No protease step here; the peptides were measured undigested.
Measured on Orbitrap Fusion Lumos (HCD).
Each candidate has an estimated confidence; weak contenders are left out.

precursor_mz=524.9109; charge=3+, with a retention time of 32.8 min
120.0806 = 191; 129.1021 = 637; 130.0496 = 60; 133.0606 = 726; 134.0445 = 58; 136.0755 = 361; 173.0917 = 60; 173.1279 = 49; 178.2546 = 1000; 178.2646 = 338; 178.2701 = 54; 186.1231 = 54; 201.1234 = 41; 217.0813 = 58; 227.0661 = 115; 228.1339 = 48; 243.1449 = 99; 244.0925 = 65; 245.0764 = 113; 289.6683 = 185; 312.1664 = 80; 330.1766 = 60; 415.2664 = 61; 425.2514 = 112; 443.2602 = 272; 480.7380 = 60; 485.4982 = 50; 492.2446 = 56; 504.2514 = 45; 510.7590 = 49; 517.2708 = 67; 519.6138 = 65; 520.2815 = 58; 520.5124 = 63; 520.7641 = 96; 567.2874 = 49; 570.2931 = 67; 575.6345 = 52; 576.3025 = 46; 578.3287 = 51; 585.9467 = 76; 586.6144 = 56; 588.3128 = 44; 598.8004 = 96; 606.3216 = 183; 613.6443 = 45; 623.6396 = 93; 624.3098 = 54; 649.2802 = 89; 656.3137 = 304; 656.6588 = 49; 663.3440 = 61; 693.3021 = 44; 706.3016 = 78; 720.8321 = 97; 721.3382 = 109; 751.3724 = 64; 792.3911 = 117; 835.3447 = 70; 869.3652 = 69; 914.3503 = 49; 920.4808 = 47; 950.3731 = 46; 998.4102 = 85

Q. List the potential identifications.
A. {"GGKSIYGEKFEDEN": 0.99}

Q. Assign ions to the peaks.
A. 120.08 [F immonium], 133.06 [y1], 136.08 [Y immonium], 173.13 [internal SI-CO], 186.12 [internal GK], 201.12 [internal SI], 243.14 [b3], 244.09 [y2-H2O], 245.08 [y2-NH3], 312.17 [b4-H2O], 330.18 [b4], 415.27 [a5], 425.25 [b5-H2O], 443.26 [b5], 578.33 [a6], 588.31 [b6-H2O], 598.80 [b11++], 606.32 [b6], 656.31 [b12++], 663.34 [b7], 720.83 [b13++], 721.34 [b13++ M+1], 792.39 [b8], 920.48 [b9], 950.37 [y8-NH3]

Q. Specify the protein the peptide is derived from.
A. Peptidyl-prolyl cis-trans isomerase A (PPIA, P62937), residues 74 to 87.

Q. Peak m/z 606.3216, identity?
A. m/z 606.3216 is labelled b6, which refers to the first 6 residues (GGKSIY), charge 1+.

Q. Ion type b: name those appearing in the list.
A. b3, b4, b5, b6, b7, b8, b9, b11, b12 and b13.

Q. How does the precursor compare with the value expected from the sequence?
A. m/z calculated: 524.9107. Resulting error: +0.3 ppm.